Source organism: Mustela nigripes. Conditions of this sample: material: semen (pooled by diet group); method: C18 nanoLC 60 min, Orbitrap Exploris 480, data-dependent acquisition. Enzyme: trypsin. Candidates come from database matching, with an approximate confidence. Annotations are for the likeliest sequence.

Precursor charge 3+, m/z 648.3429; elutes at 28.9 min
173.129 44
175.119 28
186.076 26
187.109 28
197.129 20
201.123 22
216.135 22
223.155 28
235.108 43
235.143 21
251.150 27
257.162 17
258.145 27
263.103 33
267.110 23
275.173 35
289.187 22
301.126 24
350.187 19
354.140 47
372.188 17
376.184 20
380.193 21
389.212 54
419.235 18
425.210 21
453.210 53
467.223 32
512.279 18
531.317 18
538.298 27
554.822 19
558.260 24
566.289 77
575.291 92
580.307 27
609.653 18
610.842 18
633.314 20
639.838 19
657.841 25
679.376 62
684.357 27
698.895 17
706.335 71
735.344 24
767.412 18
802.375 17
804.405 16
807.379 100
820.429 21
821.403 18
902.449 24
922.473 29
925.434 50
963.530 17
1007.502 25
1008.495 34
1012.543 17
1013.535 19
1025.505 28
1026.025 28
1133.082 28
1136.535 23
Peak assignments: 187.109: b2; 257.162: y2-H2O; 258.145: y2-NH3; 275.173: y2; 354.140: internal SEH; 372.188: y3-NH3; 380.193: internal EHI; 389.212: y3; 453.210: b4; 467.223: internal SEHI; 512.279: b9(2+); 538.298: a5; 558.260: y4-NH3; 566.289: b5; 575.291: y4; 679.376: b6; 706.335: y5; 807.379: y6; 902.449: y7-H2O; 922.473: y15(2+); 1007.502: y8; 1136.535: y9
Candidates:
- VSEHILKESLTMWNQK (prob. 0.99)
Elemental formula: C86H139N23O26S
Intensity explained: 47%
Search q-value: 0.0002
Source protein: A-kinase anchor protein 4 (AKAP4, A0A8U0MUB6)
Residues: 487-502
Measured neutral mass: 1942.007 Da